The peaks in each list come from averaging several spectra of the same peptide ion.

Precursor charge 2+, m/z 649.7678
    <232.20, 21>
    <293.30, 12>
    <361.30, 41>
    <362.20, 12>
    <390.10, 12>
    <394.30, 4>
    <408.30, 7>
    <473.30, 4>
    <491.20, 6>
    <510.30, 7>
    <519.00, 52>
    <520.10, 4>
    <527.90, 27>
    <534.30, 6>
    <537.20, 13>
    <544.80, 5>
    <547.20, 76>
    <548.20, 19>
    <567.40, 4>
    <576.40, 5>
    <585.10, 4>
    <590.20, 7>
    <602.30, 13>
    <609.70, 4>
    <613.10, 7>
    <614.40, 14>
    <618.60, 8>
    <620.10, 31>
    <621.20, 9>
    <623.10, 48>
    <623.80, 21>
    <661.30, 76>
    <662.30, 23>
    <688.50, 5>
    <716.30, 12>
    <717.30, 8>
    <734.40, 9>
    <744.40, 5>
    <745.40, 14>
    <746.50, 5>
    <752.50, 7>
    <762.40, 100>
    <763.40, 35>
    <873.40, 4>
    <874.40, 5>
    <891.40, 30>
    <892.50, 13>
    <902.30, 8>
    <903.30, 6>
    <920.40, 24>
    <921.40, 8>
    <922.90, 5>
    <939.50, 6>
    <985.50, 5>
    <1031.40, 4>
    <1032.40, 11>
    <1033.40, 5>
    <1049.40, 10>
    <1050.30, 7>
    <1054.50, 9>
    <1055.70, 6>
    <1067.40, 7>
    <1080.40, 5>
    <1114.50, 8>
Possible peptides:
  EDYETNWEGR	99%
Modified residues: none
Molecular formula: C55H75N15O22
Theoretical neutral mass: 1297.5211 Da
Bond coverage: 7 of 9
From protein: Uncharacterized protein YbiU (ybiU, P75791)
Protein positions: 394-403
Organism: Escherichia coli
Order taken from the database: E1-D2, G9-R10
Assigned peaks: 232.20 [y2]; 361.30 [y3]; 362.20 [y3 iso1]; 390.10 [b3-H2O]; 408.30 [b3]; 527.90 [y8^2+]; 537.20 [b4]; 547.20 [y4]; 548.20 [y4 iso1]; 661.30 [y5]; 662.30 [y5 iso1]; 744.40 [y6-H2O]; 745.40 [y6-NH3]; 746.50 [y6-NH3 iso1]; 762.40 [y6]; 763.40 [y6 iso1]; 873.40 [y7-H2O]; 874.40 [y7-NH3]; 891.40 [y7]; 892.50 [y7 iso1]; 920.40 [b7-H2O]; 921.40 [b7-H2O iso1]; 1049.40 [b8-H2O]; 1054.50 [y8]; 1055.70 [y8 iso1]; 1067.40 [b8]

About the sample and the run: This sample is of Escherichia coli origin. Fragmentation type: CID. Fragment m/z values are accurate only to about 0.5.